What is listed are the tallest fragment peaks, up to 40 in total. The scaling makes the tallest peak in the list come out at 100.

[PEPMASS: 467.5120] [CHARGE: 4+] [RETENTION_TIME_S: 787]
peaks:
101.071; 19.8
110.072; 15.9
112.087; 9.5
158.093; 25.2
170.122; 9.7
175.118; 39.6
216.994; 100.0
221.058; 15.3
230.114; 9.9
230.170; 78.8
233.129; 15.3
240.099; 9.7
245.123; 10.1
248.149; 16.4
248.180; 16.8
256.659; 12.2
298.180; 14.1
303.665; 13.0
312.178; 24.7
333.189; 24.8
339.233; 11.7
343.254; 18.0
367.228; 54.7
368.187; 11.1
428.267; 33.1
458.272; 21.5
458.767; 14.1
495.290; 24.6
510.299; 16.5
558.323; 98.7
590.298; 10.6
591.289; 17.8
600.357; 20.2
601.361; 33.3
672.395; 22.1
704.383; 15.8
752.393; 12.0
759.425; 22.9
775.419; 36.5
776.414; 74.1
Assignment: [TMT6plex]-HQQEPYPERPK[TMT6plex] - confident
Molecular formula: C78[13C]8H133N21[15N]2O23
Share of listed intensity explained: 40%
Species: Rattus norvegicus
Neutral mass: 1866.019 Da
Order not fixed by the main ion series: P5-Y6, P7-K11
Fragment ions:
mz,ion
428.267,y5^2
558.323,y7^2
367.228,b1
495.290,b2
248.149,b2^2
312.178,b3^2
752.393,b4
303.665,b3-NH3^2
368.187,b4-NH3^2
339.233,a1
101.071,imm(Q)
110.072,imm(H)
112.087,imm(R-NH3)
230.170,cleaved tag

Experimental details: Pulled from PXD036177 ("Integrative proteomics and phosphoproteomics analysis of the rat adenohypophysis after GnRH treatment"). The sample was taken from Rattus norvegicus. The sample: material: adenohypophysis; multiplexed conditions: negative control and GnRH (gonadorelin) treated. The protein sample was treated with trypsin for digestion. Instrument = Q Exactive HF; fragmentation = HCD.